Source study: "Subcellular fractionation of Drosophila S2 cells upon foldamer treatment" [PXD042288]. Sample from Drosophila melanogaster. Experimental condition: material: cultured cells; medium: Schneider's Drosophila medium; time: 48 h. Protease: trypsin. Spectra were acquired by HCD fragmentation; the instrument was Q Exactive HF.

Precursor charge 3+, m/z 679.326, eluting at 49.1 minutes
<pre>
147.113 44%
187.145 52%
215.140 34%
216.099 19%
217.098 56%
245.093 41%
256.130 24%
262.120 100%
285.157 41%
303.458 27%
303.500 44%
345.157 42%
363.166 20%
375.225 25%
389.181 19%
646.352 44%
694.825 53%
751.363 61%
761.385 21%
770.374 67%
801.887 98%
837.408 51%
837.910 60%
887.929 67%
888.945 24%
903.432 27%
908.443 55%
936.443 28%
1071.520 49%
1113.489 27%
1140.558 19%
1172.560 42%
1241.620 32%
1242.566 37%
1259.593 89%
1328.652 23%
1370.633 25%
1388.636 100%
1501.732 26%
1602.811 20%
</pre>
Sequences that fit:
1) FNTATLESTYFDRDVEK	0.99
Molecular formula: C90H134N22O32
Intensity explained: 73%
Measured neutral mass: 2034.956 Da
Order not fixed by the main ion series: F1-N2, R13-D14, V15-E16
Marked peaks: 147.113 y1; 375.225 y3; 646.352 y5; 761.385 y6; 908.443 y7; 1071.520 y8; 1172.560 y9; 1259.593 y10; 1388.636 y11; 694.825 y11++; 1501.732 y12; 751.363 y12++; 801.887 y13++; 837.408 y14++; 887.929 y15++; 262.120 b2; 363.166 b3; 1242.566 y10-NH3; 1370.633 y11-H2O; 245.093 b2-NH3; 345.157 b3-H2O; 187.145 internal-TL-CO; 215.140 internal-TL; 216.099 internal-NT; 837.910 y14++ iso1